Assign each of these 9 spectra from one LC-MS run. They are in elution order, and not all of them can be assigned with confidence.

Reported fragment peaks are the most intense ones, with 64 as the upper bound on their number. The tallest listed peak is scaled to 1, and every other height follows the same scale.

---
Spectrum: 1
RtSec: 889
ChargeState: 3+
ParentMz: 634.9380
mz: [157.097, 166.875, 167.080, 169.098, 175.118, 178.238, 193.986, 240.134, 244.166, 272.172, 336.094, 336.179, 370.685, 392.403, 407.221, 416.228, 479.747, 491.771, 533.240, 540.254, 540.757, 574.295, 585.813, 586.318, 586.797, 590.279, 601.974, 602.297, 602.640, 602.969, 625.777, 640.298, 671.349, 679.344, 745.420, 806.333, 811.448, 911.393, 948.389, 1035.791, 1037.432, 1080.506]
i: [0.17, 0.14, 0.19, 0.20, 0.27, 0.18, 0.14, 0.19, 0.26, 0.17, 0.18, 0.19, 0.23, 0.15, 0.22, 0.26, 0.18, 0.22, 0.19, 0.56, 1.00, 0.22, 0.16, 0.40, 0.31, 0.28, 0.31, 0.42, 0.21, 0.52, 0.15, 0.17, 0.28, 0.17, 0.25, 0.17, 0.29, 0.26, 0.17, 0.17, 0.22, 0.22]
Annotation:
m/z 175.118: y1
m/z 336.179: y7²⁺
m/z 370.685: y8-H3PO4²⁺
m/z 416.228: y4
m/z 533.240: b11²⁺
m/z 574.295: y6
m/z 671.349: y7
m/z 806.333: b8-H2O
m/z 911.393: b9
Best hit: SGERSGYSSPGS(ph)PGTPGSR (moderate, 75%); else SGERSGYSS(ph)PGSPGTPGSR (very low, 5%)

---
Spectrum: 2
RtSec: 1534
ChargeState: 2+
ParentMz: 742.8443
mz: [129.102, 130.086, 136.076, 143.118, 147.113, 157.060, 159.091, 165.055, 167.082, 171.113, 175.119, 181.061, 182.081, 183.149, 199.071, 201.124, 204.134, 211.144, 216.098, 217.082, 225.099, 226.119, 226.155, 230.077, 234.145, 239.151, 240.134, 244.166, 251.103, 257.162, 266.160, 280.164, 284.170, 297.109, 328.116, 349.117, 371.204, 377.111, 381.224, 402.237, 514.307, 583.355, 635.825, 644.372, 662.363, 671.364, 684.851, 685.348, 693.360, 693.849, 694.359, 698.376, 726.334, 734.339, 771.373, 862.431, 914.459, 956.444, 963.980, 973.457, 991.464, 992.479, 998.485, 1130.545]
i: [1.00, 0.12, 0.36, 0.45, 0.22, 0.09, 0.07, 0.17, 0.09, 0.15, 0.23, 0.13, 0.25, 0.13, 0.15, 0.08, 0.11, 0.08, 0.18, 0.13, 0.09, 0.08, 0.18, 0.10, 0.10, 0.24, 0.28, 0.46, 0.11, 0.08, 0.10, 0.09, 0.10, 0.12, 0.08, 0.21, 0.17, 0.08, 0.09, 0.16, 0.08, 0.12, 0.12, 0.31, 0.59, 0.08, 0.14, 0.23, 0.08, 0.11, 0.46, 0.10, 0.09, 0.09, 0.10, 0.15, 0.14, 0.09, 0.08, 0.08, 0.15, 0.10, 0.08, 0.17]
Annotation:
m/z 129.102: y1-H2O
m/z 130.086: y1-NH3
m/z 147.113: y1
m/z 239.151: b2-H2O
m/z 240.134: b2-NH3
m/z 257.162: b2
m/z 266.160: y2-H2O
m/z 284.170: y2
m/z 371.204: y3
m/z 583.355: y5
m/z 693.849: prec-H3PO4²⁺
m/z 698.376: y6
m/z 734.339: prec-NH3²⁺
m/z 914.459: y8
m/z 1130.545: y10-H3PO4
Best hit: QKS(ph)FSEDVISHK (very high, 98%)

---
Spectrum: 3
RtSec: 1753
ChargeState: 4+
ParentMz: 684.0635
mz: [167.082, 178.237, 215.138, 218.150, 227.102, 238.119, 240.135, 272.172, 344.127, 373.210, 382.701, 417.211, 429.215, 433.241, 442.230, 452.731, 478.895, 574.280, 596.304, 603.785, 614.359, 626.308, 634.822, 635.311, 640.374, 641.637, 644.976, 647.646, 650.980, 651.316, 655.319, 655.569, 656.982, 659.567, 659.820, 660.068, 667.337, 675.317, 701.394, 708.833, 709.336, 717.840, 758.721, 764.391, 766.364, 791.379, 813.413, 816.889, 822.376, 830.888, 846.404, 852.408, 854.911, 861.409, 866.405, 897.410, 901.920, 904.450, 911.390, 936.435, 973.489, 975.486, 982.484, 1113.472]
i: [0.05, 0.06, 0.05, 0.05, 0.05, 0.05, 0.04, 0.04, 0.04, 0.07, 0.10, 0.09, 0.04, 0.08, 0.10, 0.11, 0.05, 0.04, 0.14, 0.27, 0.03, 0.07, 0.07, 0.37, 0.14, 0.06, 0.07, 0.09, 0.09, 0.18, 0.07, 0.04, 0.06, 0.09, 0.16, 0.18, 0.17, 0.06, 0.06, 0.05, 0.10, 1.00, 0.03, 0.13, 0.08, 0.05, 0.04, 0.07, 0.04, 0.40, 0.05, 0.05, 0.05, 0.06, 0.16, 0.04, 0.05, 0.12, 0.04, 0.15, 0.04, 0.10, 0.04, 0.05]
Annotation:
m/z 218.150: y2
m/z 227.102: EP internal
m/z 382.701: y7²⁺
m/z 417.211: y8-H3PO4²⁺
m/z 433.241: y4
m/z 452.731: y9-H3PO4²⁺
m/z 478.895: b13³⁺
m/z 596.304: y5
m/z 603.785: b11²⁺
m/z 651.316: b12-H2O²⁺
m/z 659.567: prec-H3PO4⁴⁺
m/z 659.820: prec-H3PO4⁴⁺ M+1
m/z 660.068: prec-H3PO4⁴⁺ M+2
m/z 667.337: y6
m/z 708.833: b13-H2O²⁺
m/z 717.840: b13²⁺
m/z 764.391: y7
m/z 766.364: b14²⁺
m/z 822.376: b15-NH3²⁺
m/z 830.888: b15²⁺
m/z 866.405: b16²⁺
m/z 901.920: b17²⁺
m/z 904.450: y9-H3PO4
m/z 936.435: b18-H3PO4²⁺
m/z 975.486: y10-H3PO4
Best hit: TGEGHRREPADLDPEAAS(ph)PAYSQAK (high, 90%)

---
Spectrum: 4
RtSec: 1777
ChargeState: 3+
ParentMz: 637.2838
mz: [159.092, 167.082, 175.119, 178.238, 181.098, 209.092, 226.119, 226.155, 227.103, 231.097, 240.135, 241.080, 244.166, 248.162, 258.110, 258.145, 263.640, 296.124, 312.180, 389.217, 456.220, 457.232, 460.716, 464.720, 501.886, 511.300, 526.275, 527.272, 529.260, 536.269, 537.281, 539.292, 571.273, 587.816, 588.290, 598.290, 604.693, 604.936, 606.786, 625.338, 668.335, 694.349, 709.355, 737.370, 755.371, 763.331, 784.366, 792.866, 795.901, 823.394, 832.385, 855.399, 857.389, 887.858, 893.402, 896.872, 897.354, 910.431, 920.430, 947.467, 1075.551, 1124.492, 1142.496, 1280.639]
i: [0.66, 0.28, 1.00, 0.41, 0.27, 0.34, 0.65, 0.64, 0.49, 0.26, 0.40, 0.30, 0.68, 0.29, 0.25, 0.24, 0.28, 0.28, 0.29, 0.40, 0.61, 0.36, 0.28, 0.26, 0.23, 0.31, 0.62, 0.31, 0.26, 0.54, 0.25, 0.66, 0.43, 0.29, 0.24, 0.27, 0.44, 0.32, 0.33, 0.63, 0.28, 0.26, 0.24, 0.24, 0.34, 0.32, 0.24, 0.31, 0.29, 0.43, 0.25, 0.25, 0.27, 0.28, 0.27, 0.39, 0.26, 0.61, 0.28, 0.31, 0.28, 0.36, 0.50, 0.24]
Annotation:
m/z 159.092: imm W
m/z 175.119: y1
m/z 312.180: y2
m/z 456.220: b4-H3PO4
m/z 529.260: y8²⁺
m/z 536.269: y4
m/z 571.273: y9-NH3²⁺
m/z 755.371: b7-H3PO4
m/z 823.394: y6
m/z 893.402: y7-NH3
m/z 910.431: y7
Best hit: RTES(ph)PTTFSWTSHHR (high, 90%); else RT(ph)ESPTTFSWTSHHR (very low, 5%)

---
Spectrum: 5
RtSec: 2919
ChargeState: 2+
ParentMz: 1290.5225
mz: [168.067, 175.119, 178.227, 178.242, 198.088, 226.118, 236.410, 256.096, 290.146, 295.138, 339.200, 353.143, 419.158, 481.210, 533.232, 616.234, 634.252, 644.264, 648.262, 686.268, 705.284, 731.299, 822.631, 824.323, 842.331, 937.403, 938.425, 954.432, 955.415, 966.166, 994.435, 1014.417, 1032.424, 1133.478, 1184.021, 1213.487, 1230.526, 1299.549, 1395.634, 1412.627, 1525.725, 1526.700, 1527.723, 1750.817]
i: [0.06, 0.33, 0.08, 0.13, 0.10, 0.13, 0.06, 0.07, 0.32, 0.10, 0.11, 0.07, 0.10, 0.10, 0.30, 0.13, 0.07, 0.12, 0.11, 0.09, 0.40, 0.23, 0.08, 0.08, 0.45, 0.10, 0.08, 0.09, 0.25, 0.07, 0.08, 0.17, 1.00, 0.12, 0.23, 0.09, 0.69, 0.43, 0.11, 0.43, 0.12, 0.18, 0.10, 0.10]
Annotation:
m/z 175.119: y1
m/z 198.088: b2-H2O
m/z 226.118: PQ internal
m/z 290.146: y2
m/z 339.200: PQL internal
m/z 419.158: b4-NH3
m/z 533.232: y4
m/z 634.252: b6-H3PO4
m/z 648.262: y5
m/z 705.284: y6
m/z 731.299: b7-H3PO4
m/z 1014.417: y9-H2O
m/z 1032.424: y9
m/z 1133.478: y10
m/z 1213.487: y11-NH3
m/z 1230.526: y11
m/z 1299.549: y12-H3PO4
m/z 1412.627: y13-H3PO4
m/z 1525.725: y14-H3PO4
m/z 1750.817: y16-H3PO4
Best hit: QSYGES(ph)PQLLS(ph)PTPTEGDQDDR (high, 85%)

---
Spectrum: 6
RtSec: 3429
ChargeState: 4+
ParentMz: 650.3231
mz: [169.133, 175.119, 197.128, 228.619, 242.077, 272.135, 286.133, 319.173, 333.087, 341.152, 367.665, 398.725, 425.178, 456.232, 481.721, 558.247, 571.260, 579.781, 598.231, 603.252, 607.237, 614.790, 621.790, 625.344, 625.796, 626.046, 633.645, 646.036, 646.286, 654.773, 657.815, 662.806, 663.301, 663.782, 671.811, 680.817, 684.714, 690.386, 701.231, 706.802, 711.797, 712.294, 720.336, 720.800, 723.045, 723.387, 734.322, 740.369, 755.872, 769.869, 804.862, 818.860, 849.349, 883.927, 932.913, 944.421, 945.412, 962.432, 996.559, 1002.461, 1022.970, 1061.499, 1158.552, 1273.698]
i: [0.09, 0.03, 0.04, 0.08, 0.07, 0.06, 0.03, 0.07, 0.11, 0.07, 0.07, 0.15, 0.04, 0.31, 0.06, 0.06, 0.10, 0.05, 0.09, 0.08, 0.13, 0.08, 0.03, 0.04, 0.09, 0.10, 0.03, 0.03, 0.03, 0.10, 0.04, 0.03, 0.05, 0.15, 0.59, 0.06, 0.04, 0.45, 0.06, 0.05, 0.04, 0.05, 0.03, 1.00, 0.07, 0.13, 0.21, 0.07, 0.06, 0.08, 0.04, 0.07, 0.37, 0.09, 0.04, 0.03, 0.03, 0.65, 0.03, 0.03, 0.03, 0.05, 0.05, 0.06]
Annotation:
m/z 175.119: y1
m/z 333.087: b3
m/z 398.725: y7²⁺
m/z 579.781: b10²⁺
m/z 723.045: y19³⁺
m/z 1002.461: b9
Best hit: DGC(cam)VPVFQVRPTAPPT(ph)PSSRPPR (low, 60%); else DGC(cam)VPVFQVRPT(ph)APPTPSSRPPR (very low, 30%)

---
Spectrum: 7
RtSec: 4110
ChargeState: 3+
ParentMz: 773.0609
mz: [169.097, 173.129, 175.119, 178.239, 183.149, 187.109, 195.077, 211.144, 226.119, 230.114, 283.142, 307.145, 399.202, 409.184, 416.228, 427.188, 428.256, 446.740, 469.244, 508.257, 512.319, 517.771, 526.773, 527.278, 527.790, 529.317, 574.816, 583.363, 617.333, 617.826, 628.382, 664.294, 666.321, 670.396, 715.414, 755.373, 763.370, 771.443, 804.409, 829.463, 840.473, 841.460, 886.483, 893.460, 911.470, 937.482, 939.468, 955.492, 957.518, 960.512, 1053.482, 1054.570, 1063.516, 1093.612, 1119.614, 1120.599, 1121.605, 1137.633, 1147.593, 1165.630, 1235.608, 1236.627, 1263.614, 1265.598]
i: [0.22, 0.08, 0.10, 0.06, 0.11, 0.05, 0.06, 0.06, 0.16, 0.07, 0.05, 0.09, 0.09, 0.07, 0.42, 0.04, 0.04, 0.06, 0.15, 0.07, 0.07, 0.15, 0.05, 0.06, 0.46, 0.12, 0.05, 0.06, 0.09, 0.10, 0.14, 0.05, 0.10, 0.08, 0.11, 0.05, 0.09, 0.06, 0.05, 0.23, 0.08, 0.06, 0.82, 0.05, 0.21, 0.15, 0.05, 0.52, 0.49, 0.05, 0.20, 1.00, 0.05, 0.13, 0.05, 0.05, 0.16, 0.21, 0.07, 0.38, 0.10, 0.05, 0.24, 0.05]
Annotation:
m/z 169.097: PA internal
m/z 175.119: y1
m/z 183.149: PL-CO internal
m/z 187.109: SV internal
m/z 211.144: PL internal
m/z 226.119: PAG internal
m/z 283.142: PAGG internal
m/z 399.202: y4-NH3
m/z 416.228: y4
m/z 512.319: b4
m/z 526.773: b10-H3PO4²⁺
m/z 527.790: y12²⁺
m/z 529.317: y5
m/z 583.363: b5
m/z 628.382: y6
m/z 670.396: b6
m/z 715.414: y7
m/z 771.443: b7
m/z 829.463: y9
m/z 840.473: b8-H3PO4
m/z 886.483: y10
m/z 955.492: b9-H3PO4
m/z 957.518: y11
m/z 1053.482: b9
m/z 1054.570: y12
m/z 1063.516: b22-NH3²⁺
m/z 1165.630: b11-H3PO4
m/z 1235.608: a11
m/z 1263.614: b11
Best hit: LRLEASTS(ph)DPLPAGGGSVLPGSR (high, 90%); else LRLEAST(ph)SDPLPAGGGSVLPGSR (very low, 5%)

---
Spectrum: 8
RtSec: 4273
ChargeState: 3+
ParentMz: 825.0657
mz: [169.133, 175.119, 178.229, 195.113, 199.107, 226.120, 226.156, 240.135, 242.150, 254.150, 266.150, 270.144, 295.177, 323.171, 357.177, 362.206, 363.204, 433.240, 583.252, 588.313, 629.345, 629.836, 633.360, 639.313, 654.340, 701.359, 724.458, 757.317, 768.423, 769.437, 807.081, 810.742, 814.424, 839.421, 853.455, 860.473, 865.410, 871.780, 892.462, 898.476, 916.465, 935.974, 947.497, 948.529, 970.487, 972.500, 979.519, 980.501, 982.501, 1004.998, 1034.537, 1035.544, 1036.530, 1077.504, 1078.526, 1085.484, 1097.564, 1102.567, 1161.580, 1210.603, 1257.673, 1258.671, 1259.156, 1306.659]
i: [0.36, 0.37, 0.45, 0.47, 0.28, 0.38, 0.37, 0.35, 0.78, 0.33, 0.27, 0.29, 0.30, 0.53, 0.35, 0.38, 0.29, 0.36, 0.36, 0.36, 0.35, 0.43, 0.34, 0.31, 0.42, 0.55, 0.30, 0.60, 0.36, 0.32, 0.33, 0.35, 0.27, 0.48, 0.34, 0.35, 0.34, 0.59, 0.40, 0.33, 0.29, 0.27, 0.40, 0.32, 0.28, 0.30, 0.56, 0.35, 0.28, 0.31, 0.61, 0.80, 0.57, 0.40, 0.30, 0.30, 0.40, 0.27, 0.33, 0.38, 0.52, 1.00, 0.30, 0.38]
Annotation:
m/z 242.150: b2
m/z 362.206: y3
m/z 433.240: y4
m/z 633.360: y6
m/z 814.424: b8
m/z 860.473: y8
m/z 947.497: y9
m/z 970.487: b10-H2O
m/z 982.501: y20-H3PO4²⁺
m/z 1034.537: y10
Best hit: LQLGSSLDSSNAS(ph)VSSNLSLASQK (low, 55%); else LQLGSSLDS(ph)SNASVSSNLSLASQK (very low, 15%); else LQLGSSLDSS(ph)NASVSSNLSLASQK (very low, 10%)

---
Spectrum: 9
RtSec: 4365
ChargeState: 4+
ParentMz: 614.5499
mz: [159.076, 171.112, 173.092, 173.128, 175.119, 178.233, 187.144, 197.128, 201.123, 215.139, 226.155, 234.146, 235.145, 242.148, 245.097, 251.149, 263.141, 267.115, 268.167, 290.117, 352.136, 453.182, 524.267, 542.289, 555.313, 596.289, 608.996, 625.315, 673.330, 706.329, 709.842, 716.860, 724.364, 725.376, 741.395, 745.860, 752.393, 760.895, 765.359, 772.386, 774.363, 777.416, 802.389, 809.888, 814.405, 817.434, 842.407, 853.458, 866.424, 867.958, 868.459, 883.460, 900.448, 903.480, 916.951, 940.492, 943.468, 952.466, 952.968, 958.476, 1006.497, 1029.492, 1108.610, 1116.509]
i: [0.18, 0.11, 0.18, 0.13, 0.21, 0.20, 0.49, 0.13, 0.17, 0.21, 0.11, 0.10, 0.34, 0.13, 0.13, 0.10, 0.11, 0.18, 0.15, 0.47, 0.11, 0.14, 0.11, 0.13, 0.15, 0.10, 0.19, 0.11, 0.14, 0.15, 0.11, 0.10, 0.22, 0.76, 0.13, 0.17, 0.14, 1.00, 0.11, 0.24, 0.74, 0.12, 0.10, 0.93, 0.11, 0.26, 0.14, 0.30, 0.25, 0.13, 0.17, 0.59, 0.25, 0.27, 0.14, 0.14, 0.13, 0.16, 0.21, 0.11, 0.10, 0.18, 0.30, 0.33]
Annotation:
m/z 159.076: b2
m/z 171.112: VA internal
m/z 173.092: AT internal
m/z 175.119: y1
m/z 187.144: TL-CO internal
m/z 197.128: TL-H2O internal
m/z 215.139: TL internal
m/z 226.155: PK internal
m/z 235.145: YV-CO internal
m/z 242.148: LAG internal
m/z 263.141: YV internal
m/z 290.117: b3
m/z 352.136: GMY internal
m/z 453.182: b4
m/z 542.289: y4
m/z 673.330: y5
m/z 706.329: b7-H2O
m/z 725.376: y13-H3PO4²⁺
m/z 745.860: y12²⁺
m/z 760.895: y14-H3PO4²⁺
m/z 765.359: y13-H2O²⁺
m/z 774.363: y13²⁺
m/z 809.888: y14²⁺
m/z 817.434: y15-H3PO4²⁺
m/z 866.424: y15²⁺
m/z 867.958: y16-H3PO4²⁺
m/z 868.459: y16-H3PO4²⁺ M+1
m/z 883.460: y7
m/z 903.480: y17-H3PO4²⁺
m/z 916.951: y16²⁺
m/z 943.468: y17-H2O²⁺
m/z 952.466: y17²⁺
m/z 952.968: y17²⁺ M+1
m/z 1108.610: y9
Best hit: TGMYVATLAGSQS(ph)PKPLMVHMR (high, 85%); else TGMYVATLAGS(ph)QSPKPLMVHMR (very low, 10%)

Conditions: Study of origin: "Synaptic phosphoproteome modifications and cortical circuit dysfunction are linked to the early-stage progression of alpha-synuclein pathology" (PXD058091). Sample from Mus musculus. Sample conditions: strain: C57; material: sensorimotor cortex homogenate; treatment: alpha-synuclein preformed fibrils; time: 3 months post-injection; extract: phosphopeptide enrichment (PolyMAC). Proteins were subjected to digestion with trypsin. Acquisition: HCD on Orbitrap Fusion Lumos.